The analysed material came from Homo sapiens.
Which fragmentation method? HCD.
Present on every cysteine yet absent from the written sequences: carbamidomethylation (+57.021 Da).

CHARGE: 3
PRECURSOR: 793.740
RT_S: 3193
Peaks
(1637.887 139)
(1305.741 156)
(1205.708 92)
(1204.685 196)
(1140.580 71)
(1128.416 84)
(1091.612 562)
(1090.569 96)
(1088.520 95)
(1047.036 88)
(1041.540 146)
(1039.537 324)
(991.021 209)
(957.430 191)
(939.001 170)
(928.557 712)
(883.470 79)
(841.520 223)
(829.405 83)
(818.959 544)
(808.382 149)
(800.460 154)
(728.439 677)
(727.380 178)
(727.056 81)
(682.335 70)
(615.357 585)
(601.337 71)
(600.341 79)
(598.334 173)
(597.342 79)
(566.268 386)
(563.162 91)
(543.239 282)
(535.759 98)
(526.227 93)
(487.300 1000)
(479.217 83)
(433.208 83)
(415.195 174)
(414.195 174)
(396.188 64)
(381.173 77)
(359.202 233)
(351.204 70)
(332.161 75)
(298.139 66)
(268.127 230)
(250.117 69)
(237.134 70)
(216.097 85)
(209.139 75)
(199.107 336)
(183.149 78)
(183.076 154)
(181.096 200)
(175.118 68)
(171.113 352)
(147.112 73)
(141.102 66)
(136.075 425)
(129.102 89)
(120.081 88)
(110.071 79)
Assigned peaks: y1 (147.112) | y4 (487.300) | y5 (615.357) | y6 (728.439) | y7 (841.520) | y8 (928.557) | y9 (1091.612) | y10 (1204.685) | y11 (1305.741) | y14++ (818.959) | y15++ (883.470) | y17++ (991.021) | y18++ (1041.540) | b3 (298.139) | y1-H2O (129.102) | y5-H2O (597.342) | y5-NH3 (598.334) | y16-NH3++ (939.001) | b2-H2O (183.076) | b4-H2O (381.173) | internal-PT-CO (171.113) | internal-PT-H2O (181.096) | internal-PT (199.107) | internal-SQ (216.097) | internal-PAY (332.161) | internal-PTSQ (414.195) | internal-PAYT (433.208) | internal-PTSQE (543.239) | Y immonium (136.075)
Best match: (ac)-SAPTSQEPAYTLYSLIQPSRK
Probability: 0.99
PTMs: acetylation on the N-terminus; Formula: C106H167N27O35; Intensity explained: 66%; Backbone bonds with an ion: 13 of 20; Order not shown by the fragments: S1-P3, S5-Q6, P8-Y10, P18-R20